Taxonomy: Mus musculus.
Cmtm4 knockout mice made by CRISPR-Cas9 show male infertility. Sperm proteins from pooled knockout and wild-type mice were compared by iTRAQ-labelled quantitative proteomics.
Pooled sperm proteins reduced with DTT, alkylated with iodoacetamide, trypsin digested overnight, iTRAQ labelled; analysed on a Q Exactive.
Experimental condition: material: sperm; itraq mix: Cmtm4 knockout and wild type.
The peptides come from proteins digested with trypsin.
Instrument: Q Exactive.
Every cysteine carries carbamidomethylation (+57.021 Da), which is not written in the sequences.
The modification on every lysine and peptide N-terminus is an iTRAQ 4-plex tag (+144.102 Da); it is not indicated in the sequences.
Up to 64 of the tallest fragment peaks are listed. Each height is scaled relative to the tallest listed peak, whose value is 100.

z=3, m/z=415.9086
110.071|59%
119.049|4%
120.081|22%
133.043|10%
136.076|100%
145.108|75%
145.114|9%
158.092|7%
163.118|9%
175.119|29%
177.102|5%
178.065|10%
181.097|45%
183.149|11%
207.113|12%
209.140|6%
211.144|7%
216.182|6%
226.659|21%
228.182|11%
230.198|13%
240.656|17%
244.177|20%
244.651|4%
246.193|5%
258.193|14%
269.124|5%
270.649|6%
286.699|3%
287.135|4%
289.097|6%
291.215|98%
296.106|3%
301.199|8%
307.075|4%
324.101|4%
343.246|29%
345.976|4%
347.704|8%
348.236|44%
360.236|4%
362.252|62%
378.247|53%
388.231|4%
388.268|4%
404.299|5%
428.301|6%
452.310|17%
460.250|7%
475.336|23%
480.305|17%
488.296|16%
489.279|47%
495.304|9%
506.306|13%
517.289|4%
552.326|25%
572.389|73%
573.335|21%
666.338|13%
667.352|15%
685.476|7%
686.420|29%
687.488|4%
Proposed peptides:
- VVHVN(deam)GFGK [0.99]
Formula: C52[13C]6H92N14[15N]2O14
Calculated monoisotopic mass: 1244.7121 Da
Bonds covered: 8 of 8
Residues the ladder does not order: none
Ion assignments:
immonium H: 110.071
immonium F: 120.081
cleaved tag: 145.108
a1: 216.182
b3++: 240.656
b1: 244.177
y1: 291.215
b2: 343.246
b5++: 347.704
y2: 348.236
a3: 452.310
b3: 480.305
y3: 495.304
y4: 552.326
y5: 667.352